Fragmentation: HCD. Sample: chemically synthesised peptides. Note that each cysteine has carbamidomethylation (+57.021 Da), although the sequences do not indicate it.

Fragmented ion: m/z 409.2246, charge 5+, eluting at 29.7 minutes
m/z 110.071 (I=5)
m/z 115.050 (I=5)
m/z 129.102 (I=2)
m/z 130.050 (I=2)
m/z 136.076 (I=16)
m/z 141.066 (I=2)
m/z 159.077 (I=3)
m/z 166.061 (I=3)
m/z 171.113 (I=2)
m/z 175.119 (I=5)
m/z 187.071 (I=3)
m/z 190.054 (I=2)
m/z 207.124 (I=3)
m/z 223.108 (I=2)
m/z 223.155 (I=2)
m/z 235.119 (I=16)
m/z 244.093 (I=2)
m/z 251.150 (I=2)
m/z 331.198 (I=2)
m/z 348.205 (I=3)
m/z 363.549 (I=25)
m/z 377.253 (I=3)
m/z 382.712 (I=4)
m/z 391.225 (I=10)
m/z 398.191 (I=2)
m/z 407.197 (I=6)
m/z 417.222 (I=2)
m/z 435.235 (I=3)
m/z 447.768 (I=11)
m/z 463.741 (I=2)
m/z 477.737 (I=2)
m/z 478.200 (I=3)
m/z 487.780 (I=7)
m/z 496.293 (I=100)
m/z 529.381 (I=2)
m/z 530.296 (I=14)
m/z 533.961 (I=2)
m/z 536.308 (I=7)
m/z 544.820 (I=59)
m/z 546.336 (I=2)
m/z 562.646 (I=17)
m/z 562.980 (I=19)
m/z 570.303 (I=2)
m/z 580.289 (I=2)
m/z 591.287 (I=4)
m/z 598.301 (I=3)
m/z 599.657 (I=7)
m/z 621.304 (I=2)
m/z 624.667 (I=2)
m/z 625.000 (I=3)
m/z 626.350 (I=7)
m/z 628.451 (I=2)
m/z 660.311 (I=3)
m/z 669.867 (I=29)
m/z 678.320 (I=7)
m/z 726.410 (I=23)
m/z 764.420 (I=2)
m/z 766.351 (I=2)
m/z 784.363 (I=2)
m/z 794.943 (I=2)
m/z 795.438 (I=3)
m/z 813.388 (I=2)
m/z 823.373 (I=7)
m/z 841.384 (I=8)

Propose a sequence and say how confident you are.
IGGEPHISYPPLHERALR
Match confidence: confident, 99%

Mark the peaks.
110.071 imm H
115.050 GG internal
136.076 imm Y
159.077 GE-CO internal
171.113 b(2)
175.119 y(1)
187.071 GE internal
207.124 PH-CO internal
223.155 HI-CO internal
235.119 PH internal
244.093 GGE internal
251.150 HI internal
331.198 y(8)³⁺
348.205 PHI internal
363.549 y(9)³⁺
382.712 y(6)-NH3²⁺
391.225 y(6)²⁺
435.235 PHIS internal
447.768 y(7)²⁺
477.737 b(9)²⁺
487.780 y(8)-NH3²⁺
496.293 y(8)²⁺
530.296 y(13)³⁺
536.308 y(9)-NH3²⁺
544.820 y(9)²⁺
562.646 y(14)³⁺
562.980 y(14)³⁺+i
591.287 b(6)
598.301 PHISY internal
624.667 y(16)³⁺
625.000 y(16)³⁺+i
626.350 y(10)²⁺
669.867 y(11)²⁺
726.410 y(12)²⁺
764.420 y(6)-NH3
794.943 y(13)²⁺
795.438 y(13)²⁺+i